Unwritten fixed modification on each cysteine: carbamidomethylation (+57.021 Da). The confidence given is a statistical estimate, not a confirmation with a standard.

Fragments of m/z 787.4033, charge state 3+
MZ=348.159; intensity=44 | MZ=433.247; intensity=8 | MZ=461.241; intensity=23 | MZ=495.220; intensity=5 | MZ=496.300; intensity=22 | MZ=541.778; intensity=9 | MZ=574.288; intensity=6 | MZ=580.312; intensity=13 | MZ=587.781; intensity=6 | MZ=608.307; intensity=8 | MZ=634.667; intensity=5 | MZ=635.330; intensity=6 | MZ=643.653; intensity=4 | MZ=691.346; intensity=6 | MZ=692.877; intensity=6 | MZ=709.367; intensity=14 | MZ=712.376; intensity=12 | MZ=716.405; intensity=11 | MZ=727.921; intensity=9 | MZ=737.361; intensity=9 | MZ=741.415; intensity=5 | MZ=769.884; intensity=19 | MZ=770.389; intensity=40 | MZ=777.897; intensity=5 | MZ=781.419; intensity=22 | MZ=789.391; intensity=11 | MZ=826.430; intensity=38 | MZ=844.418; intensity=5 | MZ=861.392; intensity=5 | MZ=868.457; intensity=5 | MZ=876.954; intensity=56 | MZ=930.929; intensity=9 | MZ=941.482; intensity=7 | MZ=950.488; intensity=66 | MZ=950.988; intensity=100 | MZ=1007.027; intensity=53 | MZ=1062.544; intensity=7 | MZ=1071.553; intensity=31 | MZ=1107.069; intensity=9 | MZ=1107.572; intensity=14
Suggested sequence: no reliable match
Measured neutral mass: 2359.188 Da

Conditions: The sample is from Adineta vaga. Experimental condition: material: whole animal soluble protein extract. Protease used: trypsin. The experiment used timsTOF Pro as its mass spectrometer.